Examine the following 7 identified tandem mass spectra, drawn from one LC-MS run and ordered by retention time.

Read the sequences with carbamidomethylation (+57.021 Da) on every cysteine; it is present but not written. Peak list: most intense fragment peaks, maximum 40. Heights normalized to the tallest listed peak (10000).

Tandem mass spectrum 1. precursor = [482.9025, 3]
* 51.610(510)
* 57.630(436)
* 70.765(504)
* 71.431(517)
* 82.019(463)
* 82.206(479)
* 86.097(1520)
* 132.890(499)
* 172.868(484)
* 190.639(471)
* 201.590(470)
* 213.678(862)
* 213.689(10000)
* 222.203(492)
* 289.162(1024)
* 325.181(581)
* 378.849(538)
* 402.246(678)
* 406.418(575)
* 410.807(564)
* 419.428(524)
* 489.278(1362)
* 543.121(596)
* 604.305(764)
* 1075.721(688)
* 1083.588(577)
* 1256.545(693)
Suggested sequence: IRAQGDSDDSINR [0.90]
Peak assignments: 289.16 y2, 402.25 y3, 489.28 y4, 604.31 y5, 86.10 imm L/I

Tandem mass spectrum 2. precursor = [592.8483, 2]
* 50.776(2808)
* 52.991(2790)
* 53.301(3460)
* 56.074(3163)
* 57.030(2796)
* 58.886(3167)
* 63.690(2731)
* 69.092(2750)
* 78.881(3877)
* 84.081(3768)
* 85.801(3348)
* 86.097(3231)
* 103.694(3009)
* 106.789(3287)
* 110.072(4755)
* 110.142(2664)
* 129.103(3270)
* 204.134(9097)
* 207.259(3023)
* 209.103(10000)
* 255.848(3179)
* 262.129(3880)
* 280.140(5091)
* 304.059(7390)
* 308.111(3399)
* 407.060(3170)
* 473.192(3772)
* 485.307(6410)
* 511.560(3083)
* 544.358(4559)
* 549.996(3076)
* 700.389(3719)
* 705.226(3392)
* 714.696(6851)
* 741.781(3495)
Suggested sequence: HAAHALVPAIGK [0.90]
Peak assignments: 204.13 y2, 485.31 y5, 209.10 b2, 280.14 b3, 700.39 b7, 129.10 y1-H2O, 262.13 b3-H2O, 84.08 imm K-NH3, 86.10 imm L/I, 110.07 imm H

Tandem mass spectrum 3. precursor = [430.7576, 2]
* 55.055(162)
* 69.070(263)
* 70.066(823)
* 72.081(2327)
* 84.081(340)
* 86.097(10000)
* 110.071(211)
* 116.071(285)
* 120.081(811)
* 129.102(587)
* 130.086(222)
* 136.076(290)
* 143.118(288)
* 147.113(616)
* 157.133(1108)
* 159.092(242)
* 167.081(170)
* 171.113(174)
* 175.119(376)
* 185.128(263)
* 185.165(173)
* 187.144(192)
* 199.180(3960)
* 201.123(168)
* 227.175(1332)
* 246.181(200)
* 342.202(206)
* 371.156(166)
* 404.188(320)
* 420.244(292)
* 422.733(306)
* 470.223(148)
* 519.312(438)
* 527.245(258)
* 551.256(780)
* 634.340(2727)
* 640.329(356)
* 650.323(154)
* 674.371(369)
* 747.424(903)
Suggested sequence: ILDVSSVK [0.99]
Peak assignments: 147.11 y1, 246.18 y2, 420.24 y4, 519.31 y5, 634.34 y6, 747.42 y7, 227.18 b2, 342.20 b3, 129.10 y1-H2O, 130.09 y1-NH3, 199.18 a2, 72.08 imm V, 84.08 imm K-NH3, 86.10 imm L/I

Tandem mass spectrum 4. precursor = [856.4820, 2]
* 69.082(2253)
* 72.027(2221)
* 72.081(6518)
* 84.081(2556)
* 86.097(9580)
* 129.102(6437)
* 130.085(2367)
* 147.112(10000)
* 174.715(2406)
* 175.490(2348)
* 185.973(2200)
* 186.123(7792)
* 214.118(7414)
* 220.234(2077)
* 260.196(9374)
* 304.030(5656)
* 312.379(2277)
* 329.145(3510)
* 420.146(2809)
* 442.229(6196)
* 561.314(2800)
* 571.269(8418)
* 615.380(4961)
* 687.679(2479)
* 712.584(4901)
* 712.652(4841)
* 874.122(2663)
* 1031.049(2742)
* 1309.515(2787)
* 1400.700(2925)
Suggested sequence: NVDLEIVKADQAGVIK [0.90]
Peak assignments: 147.11 y1, 260.20 y2, 615.38 y6, 214.12 b2, 329.15 b3, 442.23 b4, 571.27 b5, 129.10 y1-H2O, 130.09 y1-NH3, 186.12 a2, 72.08 imm V, 84.08 imm K-NH3, 86.10 imm L/I

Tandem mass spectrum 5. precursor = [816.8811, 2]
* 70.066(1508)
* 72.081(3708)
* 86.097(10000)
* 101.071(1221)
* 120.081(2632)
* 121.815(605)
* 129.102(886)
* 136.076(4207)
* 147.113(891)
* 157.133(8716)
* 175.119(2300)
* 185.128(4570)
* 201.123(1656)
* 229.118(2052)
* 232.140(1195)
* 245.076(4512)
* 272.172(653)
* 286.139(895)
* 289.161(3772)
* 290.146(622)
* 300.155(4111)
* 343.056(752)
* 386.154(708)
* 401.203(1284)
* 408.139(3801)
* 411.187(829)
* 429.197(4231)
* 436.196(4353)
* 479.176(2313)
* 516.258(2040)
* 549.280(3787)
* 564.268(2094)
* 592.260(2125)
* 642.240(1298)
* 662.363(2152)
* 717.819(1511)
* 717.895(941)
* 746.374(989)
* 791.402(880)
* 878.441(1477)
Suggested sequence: AIDEYYSELLM(ox)GGR [0.99]
Peak assignments: 175.12 y1, 232.14 y2, 289.16 y3, 436.20 y4, 549.28 y5, 662.36 y6, 791.40 y7, 878.44 y8, 185.13 b2, 300.16 b3, 429.20 b4, 592.26 b5, 411.19 b4-H2O, 157.13 a2, 401.20 a4, 564.27 a5, 201.12 int ID-CO, 229.12 int ID, 245.08 int DE, 408.14 int DEY, 86.10 imm L/I, 136.08 imm Y

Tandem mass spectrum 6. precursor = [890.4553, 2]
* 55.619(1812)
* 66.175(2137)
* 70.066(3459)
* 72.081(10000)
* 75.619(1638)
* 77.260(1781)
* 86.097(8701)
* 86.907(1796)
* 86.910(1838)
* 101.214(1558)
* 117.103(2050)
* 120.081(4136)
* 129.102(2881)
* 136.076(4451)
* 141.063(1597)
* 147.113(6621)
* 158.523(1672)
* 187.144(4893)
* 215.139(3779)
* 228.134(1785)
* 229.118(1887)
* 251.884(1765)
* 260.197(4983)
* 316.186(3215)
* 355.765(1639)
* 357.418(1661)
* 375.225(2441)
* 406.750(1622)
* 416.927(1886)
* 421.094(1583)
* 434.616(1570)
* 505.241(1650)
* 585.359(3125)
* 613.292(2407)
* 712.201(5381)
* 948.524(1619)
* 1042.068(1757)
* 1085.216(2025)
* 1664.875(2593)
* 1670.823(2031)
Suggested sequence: VQDWDFEKFPIDLK [0.90]
Peak assignments: 147.11 y1, 260.20 y2, 375.23 y3, 585.36 y5, 228.13 b2, 129.10 y1-H2O, 70.07 imm P, 72.08 imm V, 86.10 imm L/I, 120.08 imm F

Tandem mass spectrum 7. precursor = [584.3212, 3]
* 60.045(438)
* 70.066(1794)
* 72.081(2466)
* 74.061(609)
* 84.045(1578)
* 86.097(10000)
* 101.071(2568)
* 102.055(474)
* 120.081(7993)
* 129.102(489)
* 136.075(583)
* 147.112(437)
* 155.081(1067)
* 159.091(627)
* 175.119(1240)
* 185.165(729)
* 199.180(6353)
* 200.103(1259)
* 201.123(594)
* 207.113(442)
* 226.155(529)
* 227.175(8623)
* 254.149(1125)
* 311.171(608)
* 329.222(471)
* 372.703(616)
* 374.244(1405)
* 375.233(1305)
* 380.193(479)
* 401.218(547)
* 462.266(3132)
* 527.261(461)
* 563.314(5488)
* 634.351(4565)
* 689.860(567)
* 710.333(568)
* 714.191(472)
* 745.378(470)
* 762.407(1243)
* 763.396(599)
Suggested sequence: LIFPGVGSFAQATSSLR [0.99]
Peak assignments: 175.12 y1, 375.23 y3, 462.27 y4, 563.31 y5, 634.35 y6, 762.41 y7, 227.18 b2, 374.24 b3, 745.38 y7-NH3, 372.70 y7-H2O 2+, 199.18 a2, 155.08 int PG, 200.10 int AQ, 201.12 int SL, 254.15 int PGV, 311.17 int PGVG, 401.22 int FPGV, 60.05 imm S, 70.07 imm P, 72.08 imm V, 74.06 imm T, 84.05 imm Q-NH3, 86.10 imm L/I, 101.07 imm Q, 120.08 imm F

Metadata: The sample comes from Cryptococcus neoformans VNI. The sample: strain: clinical isolate 2807 (VNI); material: cytoplasmic protein extract of yeast cells; medium: minimal medium. The digestion used trypsin. Instrument: Q Exactive HF.